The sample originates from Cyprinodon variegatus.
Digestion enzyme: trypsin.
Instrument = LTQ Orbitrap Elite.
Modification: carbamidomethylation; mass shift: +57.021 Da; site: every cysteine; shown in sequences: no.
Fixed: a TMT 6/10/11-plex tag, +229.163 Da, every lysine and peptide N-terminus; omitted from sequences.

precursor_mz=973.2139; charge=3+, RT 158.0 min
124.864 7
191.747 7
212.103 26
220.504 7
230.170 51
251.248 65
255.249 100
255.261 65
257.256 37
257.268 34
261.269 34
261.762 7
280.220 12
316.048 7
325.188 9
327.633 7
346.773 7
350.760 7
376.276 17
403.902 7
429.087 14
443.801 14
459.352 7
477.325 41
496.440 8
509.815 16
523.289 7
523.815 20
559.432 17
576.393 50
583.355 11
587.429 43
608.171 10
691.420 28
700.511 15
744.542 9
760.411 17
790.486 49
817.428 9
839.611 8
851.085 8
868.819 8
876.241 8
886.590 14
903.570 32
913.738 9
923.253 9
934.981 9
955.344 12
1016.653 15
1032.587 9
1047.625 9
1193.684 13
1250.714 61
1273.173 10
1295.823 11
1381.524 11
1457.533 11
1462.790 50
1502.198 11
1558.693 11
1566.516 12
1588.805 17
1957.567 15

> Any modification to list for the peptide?
No modifications to list.

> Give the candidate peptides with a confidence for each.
{"KIWCFGPDGNGPNLLVDVTK": "99%"}

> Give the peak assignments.
intact tag 230.170
int. PNL 325.188
b2(2+) 350.760
y1 376.276
b3(2+) 443.801
y2 477.325
b4(2+) 523.815
a1 559.432
y3 576.393
b1 587.429
y4 691.420
b2 700.511
b9(2+) 760.411
y5 790.486
b10(2+) 817.428
b3 886.590
y6 903.570
y7 1016.653
b5 1193.684
b6 1250.714
b8 1462.790

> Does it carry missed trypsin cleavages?
After K1; 1 in total.

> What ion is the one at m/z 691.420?
The ion y4 gives the peak at m/z 691.420; it corresponds to the last 4 residues (DVTK), charge 1+.

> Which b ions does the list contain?
b1, b2, b3, b4, b5, b6, b8, b9 and b10.